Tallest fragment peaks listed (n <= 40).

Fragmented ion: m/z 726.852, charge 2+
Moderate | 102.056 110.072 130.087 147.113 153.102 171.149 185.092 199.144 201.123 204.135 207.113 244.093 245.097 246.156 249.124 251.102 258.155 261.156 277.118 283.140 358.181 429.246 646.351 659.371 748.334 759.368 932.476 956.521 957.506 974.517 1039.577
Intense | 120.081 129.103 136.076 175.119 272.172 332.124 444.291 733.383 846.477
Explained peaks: immonium E 102.056, immonium F 120.081, y1 175.119, int LS 201.123, int FE-CO 249.124, int FE 277.118, b3-H2O 332.124, y4 444.291, y6 646.351, y7 733.383, y8 846.477, y9-H2O 956.521, y9-NH3 957.506, y9 974.517
Putative peptide: DSFEQLSSDGVIR [99%]
Calculated mass: 1451.6892 Da; Intensity explained: 49%; Bonds covered: 6 of 12; From protein: Uncharacterized protein (PHATRDRAFT_48181, B7G691); Order not fixed by the main ion series: D1-E4, S8-D9, G10-I12

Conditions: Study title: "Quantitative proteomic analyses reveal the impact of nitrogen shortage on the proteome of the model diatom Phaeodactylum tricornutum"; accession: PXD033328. The sample was sourced from Phaeodactylum tricornutum. Experimental condition: strain: Pt1 CCMP2561; material: cells; time: 7 days. For digestion, trypsin was used. Setup: Q Exactive HF, HCD.